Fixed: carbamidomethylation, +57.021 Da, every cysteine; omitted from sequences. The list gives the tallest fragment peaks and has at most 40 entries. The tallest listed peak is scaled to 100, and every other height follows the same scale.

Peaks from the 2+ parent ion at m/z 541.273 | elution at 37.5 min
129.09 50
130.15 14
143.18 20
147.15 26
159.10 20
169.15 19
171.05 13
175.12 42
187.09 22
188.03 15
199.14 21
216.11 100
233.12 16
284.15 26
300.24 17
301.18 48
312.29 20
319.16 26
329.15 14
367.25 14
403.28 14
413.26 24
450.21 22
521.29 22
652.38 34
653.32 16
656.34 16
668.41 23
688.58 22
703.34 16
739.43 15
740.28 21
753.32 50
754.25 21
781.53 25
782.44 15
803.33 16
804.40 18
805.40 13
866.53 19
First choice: TNLTMAMTAK (confident, 99%)
Monoisotopic mass: 1080.5308 Da; Bond coverage: 7 of 9; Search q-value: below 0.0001; Organism: Mycolicibacterium smegmatis; Neutral mass: 1080.531 Da; Order not fixed by the main ion series: T1-N2, T8-A9
Assigned peaks: 216.11 = b2, 129.09 = y1-H2O, 753.32 = y7, 301.18 = a3, 652.38 = y6, 147.15 = y1, 319.16 = y3, 413.26 = b4-NH3, 521.29 = y5, 450.21 = y4, 754.25 = y7 M+1, 199.14 = b2-NH3, 866.53 = y8, 653.32 = y6 M+1, 329.15 = b3

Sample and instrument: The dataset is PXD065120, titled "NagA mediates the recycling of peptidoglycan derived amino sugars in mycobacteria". The origin of the sample is Mycolicibacterium smegmatis. Sample details: material: whole cells; medium: Middlebrook 7H9; time: mid-exponential phase (OD600 0.8); genotype: wild type. For digestion, trypsin was used. Measurements were performed with Orbitrap Fusion as the instrument. The fragment scans are low resolution (about ±0.5 m/z).